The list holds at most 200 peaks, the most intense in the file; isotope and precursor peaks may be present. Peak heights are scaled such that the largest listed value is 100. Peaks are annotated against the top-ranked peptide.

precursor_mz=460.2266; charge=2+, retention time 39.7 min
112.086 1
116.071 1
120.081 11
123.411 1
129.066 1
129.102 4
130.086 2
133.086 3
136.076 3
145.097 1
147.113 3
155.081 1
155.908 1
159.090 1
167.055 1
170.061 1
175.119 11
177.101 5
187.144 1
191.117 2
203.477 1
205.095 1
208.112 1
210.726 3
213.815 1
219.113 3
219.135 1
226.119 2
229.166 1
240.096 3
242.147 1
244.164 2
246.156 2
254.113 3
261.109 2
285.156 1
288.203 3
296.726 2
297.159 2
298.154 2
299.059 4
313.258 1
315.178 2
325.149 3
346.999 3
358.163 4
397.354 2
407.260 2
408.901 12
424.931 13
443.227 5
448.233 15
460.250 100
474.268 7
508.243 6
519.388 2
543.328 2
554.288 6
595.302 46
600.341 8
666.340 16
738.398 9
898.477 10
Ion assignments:
* 595.302 = y(4)
* 666.340 = y(5)
* 448.233 = y(3)
* 175.119 = y(1)
* 120.081 = imm F
* 288.203 = y(2)
* 219.113 = internal AF
* 325.149 = b(4)
* 254.113 = b(3)
* 226.119 = a(3)
* 191.117 = internal AF-CO
* 298.154 = y(4)++
* 112.086 = imm R-NH3
* 155.081 = a(2)
Proposed peptide: (pyro)-QAAAFC(cam)LR
Assignment confidence: 99%
Other contenders: n/a
PTMs: cyclisation to pyroglutamate on the N-terminus and carbamidomethylation on C6
Formula: C40H62N12O11S
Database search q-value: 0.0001
Neutral mass: 918.439 Da
Stretches of unproven order: Q1-A3

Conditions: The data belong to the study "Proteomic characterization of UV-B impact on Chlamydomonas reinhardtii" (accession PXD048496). Organism(s): Chlamydomonas reinhardtii. Recorded for this sample: material: cells, membrane-enriched pellet; treatment: control (UV-B blocked); time: 16 h; medium: High Salt Medium. The digesting enzyme was trypsin. The measurements were made on Q Exactive HF.